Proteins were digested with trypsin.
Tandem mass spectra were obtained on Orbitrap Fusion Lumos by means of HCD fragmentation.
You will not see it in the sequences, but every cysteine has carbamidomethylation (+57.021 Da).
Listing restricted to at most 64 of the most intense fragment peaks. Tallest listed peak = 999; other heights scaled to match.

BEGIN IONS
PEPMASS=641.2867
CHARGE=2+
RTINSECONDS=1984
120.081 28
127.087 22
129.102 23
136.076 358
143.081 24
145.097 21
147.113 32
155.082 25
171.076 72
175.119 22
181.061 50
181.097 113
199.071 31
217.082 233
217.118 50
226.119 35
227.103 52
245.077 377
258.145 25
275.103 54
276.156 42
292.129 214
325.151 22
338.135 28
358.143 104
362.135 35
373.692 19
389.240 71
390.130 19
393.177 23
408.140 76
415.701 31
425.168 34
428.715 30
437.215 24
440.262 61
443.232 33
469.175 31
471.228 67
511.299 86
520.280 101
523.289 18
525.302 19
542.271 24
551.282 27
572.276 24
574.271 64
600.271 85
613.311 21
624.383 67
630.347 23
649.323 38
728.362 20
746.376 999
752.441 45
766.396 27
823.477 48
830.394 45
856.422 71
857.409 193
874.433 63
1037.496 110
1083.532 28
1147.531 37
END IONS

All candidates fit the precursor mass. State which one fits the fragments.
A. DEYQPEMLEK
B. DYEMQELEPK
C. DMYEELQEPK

A
Count the b and y ions that match: 11 for A, 3 for B and 1 for C.

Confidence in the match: almost certain, 99%
Explained peaks: [(147.113, "y1"), (276.156, "y2"), (389.240, "y3"), (520.280, "y4"), (649.323, "y5"), (746.376, "y6"), (373.692, "y6++"), (874.433, "y7"), (1037.496, "y8"), (245.077, "b2"), (408.140, "b3"), (129.102, "y1-H2O"), (258.145, "y2-H2O"), (728.362, "y6-H2O"), (856.422, "y7-H2O"), (857.409, "y7-NH3"), (428.715, "y7-H2O++"), (390.130, "b3-H2O"), (217.082, "a2"), (226.119, "int. QP"), (227.103, "int. PE"), (292.129, "int. YQ"), (358.143, "int. PEM"), (471.228, "int. PEML"), (600.271, "int. PEMLE"), (136.076, "immonium Y")]